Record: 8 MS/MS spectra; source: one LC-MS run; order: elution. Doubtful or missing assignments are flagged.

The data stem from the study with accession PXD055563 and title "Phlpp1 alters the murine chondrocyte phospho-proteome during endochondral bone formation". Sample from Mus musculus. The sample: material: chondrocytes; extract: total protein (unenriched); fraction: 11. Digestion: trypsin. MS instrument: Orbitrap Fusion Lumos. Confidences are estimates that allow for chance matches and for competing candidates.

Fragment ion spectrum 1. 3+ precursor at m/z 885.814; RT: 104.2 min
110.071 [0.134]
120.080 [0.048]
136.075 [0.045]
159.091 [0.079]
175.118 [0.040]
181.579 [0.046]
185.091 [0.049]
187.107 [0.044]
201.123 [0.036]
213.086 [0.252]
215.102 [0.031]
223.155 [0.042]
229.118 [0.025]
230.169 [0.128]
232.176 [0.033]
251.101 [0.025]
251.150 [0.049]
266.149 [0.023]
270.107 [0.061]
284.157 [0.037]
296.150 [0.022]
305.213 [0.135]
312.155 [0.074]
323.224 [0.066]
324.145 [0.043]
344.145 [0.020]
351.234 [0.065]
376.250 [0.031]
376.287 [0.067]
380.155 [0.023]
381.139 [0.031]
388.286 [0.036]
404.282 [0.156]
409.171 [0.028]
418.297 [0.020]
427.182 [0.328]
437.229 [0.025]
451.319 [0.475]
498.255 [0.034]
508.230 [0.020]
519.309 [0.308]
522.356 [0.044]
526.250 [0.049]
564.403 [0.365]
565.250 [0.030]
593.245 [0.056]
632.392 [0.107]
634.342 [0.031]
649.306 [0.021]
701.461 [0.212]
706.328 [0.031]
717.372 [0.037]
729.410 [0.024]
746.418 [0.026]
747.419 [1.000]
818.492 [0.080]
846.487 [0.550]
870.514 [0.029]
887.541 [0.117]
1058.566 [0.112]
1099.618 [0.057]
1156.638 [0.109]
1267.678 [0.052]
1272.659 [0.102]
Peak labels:
y1 +K[TMTpro]: 451.319
y2 +L: 564.403
y3 +H: 701.461
y3++: 351.234
y4 +W: 887.541
y6 +PD: 1099.618
y7 +G: 1156.638
b1 +[TMTpro]-V: 404.282
b2 +D: 519.309
b3 +I: 632.392
b4 +N[Deamidated]: 747.419
y4-NH3: 870.514
b4-H2O: 729.410
a1: 376.287
internal PD-CO: 185.091
internal DV-CO: 187.107
internal DI-CO: 201.123
internal PD: 213.086
internal DV: 215.102
internal HL-CO: 223.155
internal DI: 229.118
internal HL: 251.150
internal GPD: 270.107
internal WH-CO: 296.150
internal PDV: 312.155
internal WH: 324.145
internal DIN[Deamidated]: 344.145
internal PDVD: 427.182
internal WHL: 437.229
internal PDVDV: 526.250
internal PDWHL: 649.306
imm. H: 110.071
imm. W: 159.091
whole tag: 305.213
Shortlist:
* [TMTpro]-VDIN[Deamidated]APDVDVRGPDWHLK[TMTpro], 90%
PTMs: a TMTpro tag on the N-terminus, deamidation on N4 and a TMTpro tag on K18
Backbone bonds with an ion: 10 of 17
Precursor neutral mass: 2654.420 Da

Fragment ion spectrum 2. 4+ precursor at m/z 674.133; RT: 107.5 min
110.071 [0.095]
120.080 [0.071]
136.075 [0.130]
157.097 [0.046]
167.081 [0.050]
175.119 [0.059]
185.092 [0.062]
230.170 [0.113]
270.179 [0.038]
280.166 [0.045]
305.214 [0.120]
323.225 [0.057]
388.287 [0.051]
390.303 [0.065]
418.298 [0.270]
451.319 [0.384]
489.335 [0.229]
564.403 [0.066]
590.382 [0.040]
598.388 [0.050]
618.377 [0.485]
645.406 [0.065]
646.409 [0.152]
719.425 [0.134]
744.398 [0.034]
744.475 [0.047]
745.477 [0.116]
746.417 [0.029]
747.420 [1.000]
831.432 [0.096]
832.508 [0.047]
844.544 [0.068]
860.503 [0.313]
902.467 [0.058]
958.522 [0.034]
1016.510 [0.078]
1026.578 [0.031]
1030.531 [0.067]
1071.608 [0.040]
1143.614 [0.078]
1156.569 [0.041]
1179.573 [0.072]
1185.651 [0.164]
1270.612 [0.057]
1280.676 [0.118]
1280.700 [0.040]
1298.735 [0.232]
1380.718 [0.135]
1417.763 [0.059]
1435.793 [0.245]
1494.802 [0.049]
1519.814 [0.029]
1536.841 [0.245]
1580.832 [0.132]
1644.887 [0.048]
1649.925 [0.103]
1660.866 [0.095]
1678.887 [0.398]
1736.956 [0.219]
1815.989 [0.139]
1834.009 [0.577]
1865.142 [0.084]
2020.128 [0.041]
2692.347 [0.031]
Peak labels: -
Shortlist: not identified
Precursor neutral mass: 2692.503 Da

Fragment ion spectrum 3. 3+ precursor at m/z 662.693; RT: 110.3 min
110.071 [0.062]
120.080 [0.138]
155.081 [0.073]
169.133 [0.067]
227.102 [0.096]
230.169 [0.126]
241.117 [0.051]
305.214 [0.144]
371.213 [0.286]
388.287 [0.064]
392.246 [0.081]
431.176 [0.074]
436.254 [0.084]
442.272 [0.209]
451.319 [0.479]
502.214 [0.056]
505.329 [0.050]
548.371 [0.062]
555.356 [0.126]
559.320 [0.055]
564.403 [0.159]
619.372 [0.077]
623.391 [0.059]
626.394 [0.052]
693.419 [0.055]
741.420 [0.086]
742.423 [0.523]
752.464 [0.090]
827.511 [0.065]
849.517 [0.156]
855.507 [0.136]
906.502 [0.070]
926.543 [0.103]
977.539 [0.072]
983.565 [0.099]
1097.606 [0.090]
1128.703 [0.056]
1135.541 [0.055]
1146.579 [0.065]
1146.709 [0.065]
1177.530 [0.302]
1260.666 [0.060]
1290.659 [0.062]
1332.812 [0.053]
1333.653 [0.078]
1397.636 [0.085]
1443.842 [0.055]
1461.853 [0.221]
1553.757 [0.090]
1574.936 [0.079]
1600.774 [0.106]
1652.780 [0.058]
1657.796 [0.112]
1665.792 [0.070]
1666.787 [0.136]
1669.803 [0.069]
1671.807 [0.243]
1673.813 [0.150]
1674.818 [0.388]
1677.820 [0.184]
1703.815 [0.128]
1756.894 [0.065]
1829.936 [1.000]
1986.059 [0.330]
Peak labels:
y1 +K[TMTpro]: 451.319
y9: 1290.659
b1 +[TMTpro]-M: 436.254
b9: 1333.653
precursor: 1986.059
imm. F: 120.080
whole tag: 305.214
Shortlist:
* [TMTpro]-MFIGGLSWDTTK[TMTpro] with a sodium ion in place of a proton (+21.982 Da) (unlocalised), 30%
Precursor neutral mass: 1985.057 Da

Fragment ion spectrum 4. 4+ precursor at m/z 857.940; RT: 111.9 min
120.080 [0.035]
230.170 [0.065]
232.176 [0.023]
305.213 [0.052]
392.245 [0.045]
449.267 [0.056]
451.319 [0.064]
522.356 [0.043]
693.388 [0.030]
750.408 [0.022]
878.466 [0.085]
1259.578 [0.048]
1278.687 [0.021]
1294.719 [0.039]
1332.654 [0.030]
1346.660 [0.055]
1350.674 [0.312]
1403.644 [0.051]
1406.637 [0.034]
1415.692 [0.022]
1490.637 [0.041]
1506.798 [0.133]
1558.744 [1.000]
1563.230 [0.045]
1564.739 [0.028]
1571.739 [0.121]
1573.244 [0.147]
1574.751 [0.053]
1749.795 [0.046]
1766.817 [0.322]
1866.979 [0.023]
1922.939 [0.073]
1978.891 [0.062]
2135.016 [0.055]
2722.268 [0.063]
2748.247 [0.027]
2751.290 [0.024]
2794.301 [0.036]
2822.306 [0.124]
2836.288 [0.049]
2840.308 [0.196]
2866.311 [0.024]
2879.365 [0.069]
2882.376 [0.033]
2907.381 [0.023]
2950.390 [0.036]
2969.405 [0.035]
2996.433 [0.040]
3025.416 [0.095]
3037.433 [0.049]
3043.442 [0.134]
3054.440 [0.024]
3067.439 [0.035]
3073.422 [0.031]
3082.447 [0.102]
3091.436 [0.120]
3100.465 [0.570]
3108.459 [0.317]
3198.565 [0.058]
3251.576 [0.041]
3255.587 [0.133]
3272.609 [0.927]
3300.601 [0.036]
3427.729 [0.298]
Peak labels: -
Shortlist: none found
Precursor neutral mass: 3427.731 Da

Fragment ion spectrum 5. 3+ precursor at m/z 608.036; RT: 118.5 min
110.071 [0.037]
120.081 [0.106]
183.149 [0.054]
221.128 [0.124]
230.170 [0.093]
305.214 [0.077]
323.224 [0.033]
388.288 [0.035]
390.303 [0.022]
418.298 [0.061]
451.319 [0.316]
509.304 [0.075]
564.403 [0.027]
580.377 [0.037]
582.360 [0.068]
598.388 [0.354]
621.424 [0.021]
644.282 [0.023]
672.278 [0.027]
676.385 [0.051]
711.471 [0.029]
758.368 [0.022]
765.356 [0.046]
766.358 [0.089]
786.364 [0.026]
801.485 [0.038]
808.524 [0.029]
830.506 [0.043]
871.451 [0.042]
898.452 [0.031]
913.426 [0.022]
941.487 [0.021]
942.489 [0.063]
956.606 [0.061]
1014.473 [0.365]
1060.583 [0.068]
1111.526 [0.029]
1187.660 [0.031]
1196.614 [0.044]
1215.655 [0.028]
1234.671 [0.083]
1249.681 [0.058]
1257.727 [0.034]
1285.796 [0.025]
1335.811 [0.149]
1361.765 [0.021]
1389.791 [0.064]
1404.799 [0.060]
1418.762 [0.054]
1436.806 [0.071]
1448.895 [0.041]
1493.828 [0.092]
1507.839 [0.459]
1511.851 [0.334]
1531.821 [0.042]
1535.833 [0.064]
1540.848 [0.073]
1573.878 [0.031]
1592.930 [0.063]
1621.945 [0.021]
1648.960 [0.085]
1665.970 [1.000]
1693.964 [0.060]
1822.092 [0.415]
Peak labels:
y1 +K[TMTpro]: 451.319
y2 +L: 564.403
y3 +G: 621.424
y9: 1257.727
y10 +F: 1404.799
b1 +[TMTpro]-L: 418.298
a1: 390.303
precursor: 1822.092
imm. F: 120.081
whole tag: 305.214
Shortlist:
* [TMTpro]-LFTAESLIGLK[TMTpro] + a sodium ion in place of a proton (+21.982 Da) (site open), 25%
Precursor neutral mass: 1821.086 Da

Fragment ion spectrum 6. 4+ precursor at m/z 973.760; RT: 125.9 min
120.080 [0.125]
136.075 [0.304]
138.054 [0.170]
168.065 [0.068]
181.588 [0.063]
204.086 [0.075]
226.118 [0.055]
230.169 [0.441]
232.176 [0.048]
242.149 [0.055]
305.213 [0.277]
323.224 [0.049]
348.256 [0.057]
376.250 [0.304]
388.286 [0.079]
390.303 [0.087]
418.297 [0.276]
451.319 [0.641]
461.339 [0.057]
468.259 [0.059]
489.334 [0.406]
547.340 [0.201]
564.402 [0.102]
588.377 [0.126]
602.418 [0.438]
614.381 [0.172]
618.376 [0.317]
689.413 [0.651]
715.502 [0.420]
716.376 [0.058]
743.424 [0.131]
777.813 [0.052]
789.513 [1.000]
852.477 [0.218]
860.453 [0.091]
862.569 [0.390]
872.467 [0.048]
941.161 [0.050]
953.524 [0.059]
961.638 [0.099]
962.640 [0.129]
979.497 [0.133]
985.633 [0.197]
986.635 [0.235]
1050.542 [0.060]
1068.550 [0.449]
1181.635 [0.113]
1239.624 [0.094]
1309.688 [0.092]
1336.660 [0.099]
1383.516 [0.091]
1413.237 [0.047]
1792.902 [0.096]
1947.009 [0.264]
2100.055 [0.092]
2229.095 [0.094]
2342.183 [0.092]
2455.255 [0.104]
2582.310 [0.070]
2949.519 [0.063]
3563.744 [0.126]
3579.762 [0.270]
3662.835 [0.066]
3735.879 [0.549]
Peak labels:
y1 +K[TMTpro]: 451.319
y2 +Y: 614.381
y3 +E: 743.424
y4 +E: 872.467
y8: 1336.660
y12: 2100.055
y13 +E: 2229.095
y14 +L: 2342.183
y15 +I: 2455.255
b1 +[TMTpro]-L: 418.297
b2 +E: 547.340
b3 +A: 618.376
b4 +A: 689.413
b5 +Y: 852.477
b6 +T: 953.524
b7 +D: 1068.550
b8 +L: 1181.635
b9 +Q: 1309.688
b20: 2949.519
a1: 390.303
imm. Y: 136.075
whole tag: 305.213
Shortlist:
* [TMTpro]-LEAAYTDLQQILESEK[TMTpro]DLEEAEEYK[TMTpro] + a sodium ion in place of a proton (+21.982 Da) (site open), 90%
Precursor neutral mass: 3891.011 Da

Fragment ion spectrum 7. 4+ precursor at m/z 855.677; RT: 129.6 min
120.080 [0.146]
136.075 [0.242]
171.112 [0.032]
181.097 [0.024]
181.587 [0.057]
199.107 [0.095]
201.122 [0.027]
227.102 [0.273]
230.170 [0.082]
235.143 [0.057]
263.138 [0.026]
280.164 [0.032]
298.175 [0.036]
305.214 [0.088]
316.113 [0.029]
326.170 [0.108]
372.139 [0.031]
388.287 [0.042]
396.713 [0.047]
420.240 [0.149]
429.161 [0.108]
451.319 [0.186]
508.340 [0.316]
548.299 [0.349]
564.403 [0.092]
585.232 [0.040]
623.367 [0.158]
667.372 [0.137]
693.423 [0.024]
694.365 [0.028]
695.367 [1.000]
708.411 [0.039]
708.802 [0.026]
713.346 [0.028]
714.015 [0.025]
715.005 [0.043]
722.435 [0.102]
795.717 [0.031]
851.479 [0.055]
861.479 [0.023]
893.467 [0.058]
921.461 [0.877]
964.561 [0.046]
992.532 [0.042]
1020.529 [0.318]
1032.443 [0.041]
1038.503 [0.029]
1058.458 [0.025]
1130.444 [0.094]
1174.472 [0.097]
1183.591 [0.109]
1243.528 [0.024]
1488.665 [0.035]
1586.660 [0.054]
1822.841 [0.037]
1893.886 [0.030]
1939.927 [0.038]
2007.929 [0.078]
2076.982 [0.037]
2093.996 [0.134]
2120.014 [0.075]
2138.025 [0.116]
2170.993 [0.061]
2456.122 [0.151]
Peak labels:
y1 +K[TMTpro]: 451.319
y2 +G: 508.340
y3 +D: 623.367
y4 +V: 722.435
y5 +E: 851.479
y6 +I: 964.561
y14: 1939.927
y16 +PT: 2138.025
b1 +[TMTpro]-D: 420.240
b2 +Q: 548.299
b3 +F: 695.367
b5 +PE: 921.461
b6 +V: 1020.529
b7 +Y: 1183.591
b13: 1893.886
b14 +N: 2007.929
b15 +Y: 2170.993
b18 +VAD: 2456.122
y13-H2O: 1822.841
y16-H2O: 2120.014
a3: 667.372
a5: 893.467
a6: 992.532
internal VA: 171.112
internal PT-H2O: 181.097
internal PT: 199.107
internal TV: 201.122
internal PE: 227.102
internal VY-CO: 235.143
internal VY: 263.138
internal VPT-H2O: 280.164
internal VPT: 298.175
internal PEV: 326.170
imm. F: 120.080
imm. Y: 136.075
whole tag: 305.214
Shortlist:
* [TMTpro]-DQFPEVYVPTVFENYVADIEVDGK[TMTpro] with a calcium ion in place of two protons (+37.947 Da); the site is not settled, 90%
Precursor neutral mass: 3418.679 Da

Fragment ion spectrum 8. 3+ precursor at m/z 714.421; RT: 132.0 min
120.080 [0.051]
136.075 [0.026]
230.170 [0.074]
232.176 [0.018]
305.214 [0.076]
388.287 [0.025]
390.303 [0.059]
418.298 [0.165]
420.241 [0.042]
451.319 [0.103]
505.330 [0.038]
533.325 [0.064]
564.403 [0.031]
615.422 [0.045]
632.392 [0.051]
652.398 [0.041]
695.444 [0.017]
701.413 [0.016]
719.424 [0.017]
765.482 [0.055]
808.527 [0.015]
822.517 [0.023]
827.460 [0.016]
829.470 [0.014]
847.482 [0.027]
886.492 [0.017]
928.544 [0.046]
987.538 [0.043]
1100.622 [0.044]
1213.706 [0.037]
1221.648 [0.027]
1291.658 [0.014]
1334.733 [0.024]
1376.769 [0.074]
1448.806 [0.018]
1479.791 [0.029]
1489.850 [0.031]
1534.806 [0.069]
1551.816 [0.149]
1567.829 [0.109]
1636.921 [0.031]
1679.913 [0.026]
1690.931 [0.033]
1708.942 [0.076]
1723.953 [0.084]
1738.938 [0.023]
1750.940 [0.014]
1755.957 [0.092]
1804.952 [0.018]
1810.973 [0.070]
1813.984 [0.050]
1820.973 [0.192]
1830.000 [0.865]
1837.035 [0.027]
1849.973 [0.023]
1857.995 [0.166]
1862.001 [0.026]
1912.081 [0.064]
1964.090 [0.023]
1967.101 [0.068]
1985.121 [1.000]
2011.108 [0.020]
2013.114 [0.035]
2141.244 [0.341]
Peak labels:
y1 +K[TMTpro]: 451.319
y4 +NLE[Cation:Na]: 829.470
y5 +G: 886.492
y6 +T: 987.538
y7 +I: 1100.622
y8 +L: 1213.706
y9 +Y: 1376.769
y10 +L: 1489.850
y11 +F: 1636.921
y12 +S: 1723.953
b1 +[TMTpro]-L: 418.298
b2 +S: 505.330
b3 +F: 652.398
b4 +L: 765.482
b5 +Y: 928.544
b12: 1690.931
a1: 390.303
precursor: 2141.244
imm. F: 120.080
imm. Y: 136.075
whole tag: 305.214
Shortlist:
* [TMTpro]-LSFLYLITGNLEK[TMTpro] and a sodium ion in place of a proton (+21.982 Da), position not fixed by the fragments, 90%
Precursor neutral mass: 2140.241 Da